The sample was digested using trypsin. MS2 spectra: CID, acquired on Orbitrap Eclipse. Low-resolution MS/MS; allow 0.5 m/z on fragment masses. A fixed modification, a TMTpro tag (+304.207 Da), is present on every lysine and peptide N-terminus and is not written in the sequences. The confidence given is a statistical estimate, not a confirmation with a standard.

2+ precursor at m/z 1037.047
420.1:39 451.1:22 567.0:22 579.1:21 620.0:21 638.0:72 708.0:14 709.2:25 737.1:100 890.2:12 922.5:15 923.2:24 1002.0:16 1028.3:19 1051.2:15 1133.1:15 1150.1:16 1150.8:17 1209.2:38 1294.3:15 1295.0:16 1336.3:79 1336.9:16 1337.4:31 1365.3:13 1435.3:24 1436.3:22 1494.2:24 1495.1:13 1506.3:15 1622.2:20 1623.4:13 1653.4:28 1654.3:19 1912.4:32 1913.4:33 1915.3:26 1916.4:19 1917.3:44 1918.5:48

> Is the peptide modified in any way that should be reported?
No.

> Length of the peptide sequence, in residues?
12 residues long.

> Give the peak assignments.
451.1 y1, 579.1 y2, 708.0 y3, 1336.3 y8, 1435.3 y9, 420.1 b1, 567.0 b2, 638.0 b3, 737.1 b4, 923.2 b5, 1051.2 b6, 1294.3 b8, 1365.3 b9, 1494.2 b10, 890.2 y5-18, 620.0 b3-18, 709.2 a4, 1436.3 y9 13C, 1495.1 b10 13C

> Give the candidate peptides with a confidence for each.
DFAVWQNEAEQK, 99%